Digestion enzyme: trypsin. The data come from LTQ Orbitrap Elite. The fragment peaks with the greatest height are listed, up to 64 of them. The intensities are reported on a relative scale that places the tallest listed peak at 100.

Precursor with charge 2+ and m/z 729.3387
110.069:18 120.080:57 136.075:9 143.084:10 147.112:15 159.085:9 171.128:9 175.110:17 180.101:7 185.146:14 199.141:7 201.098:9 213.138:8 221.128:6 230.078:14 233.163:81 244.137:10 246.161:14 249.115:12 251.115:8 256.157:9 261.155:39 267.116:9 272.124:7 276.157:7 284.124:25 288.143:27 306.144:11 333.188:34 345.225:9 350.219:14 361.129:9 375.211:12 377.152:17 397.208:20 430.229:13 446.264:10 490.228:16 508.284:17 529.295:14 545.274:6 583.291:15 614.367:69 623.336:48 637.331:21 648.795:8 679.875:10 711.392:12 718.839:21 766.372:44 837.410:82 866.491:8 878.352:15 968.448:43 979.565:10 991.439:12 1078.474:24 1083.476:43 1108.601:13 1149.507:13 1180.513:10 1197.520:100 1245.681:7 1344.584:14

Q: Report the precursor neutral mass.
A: Neutral mass = 2 × (m/z − 1.00728) = 1456.663 Da.

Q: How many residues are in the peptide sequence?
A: 12 residues long.

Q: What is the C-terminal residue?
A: Arginine, written R.

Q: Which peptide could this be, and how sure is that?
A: LFNDMAEEYVAR
Assignment confidence: near certain

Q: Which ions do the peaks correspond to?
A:
- 120.080: imm(F)
- 136.075: imm(Y)
- 230.078: internal ND
- 233.163: a2
- 345.225: y3
- 490.228: b4
- 508.284: y4
- 637.331: y5
- 766.372: y6
- 837.410: y7
- 968.448: y8
- 1083.476: y9
- 1197.520: y10
- 1344.584: y11